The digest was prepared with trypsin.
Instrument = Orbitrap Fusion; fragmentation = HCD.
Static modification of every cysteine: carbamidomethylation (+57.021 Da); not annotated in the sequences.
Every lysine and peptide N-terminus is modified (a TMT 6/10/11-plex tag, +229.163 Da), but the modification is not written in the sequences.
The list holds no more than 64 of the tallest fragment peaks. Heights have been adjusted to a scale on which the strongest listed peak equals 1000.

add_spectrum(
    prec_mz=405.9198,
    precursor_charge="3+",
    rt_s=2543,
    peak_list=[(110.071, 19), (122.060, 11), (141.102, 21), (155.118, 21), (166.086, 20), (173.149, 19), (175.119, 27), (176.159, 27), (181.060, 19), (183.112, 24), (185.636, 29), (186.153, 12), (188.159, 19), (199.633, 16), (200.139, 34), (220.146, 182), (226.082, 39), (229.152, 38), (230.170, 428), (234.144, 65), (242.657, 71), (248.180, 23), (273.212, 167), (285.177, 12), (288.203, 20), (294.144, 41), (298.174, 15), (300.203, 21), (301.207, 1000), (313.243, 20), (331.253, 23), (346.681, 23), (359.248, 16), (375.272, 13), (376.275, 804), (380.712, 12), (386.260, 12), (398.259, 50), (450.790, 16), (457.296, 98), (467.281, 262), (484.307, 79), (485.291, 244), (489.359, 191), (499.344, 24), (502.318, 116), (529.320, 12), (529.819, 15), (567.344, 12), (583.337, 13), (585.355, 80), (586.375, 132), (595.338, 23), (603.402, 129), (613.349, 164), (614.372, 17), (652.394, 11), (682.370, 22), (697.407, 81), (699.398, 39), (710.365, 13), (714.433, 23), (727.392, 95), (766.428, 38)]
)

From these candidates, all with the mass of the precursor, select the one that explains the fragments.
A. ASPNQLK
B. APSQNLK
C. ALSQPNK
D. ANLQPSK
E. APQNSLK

Choose B, APSQNLK. b and y ion matches: 5 for A, 8 for B, 2 for C, 2 for D and 5 for E.

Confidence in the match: 0.99
Fragment ions: tag ion (230.170), a(1) (273.212), b(1) (301.207), y(1)-NH3 (359.248), y(1) (376.275), b(2) (398.259), a(3) (457.296), b(3)-H2O (467.281), b(3) (485.291), y(2) (489.359), a(4) (585.355), y(3)-NH3 (586.375), b(4)-H2O (595.338), y(3) (603.402), b(4) (613.349), a(5) (699.398), b(5)-NH3 (710.365), y(4)-NH3 (714.433), b(5) (727.392)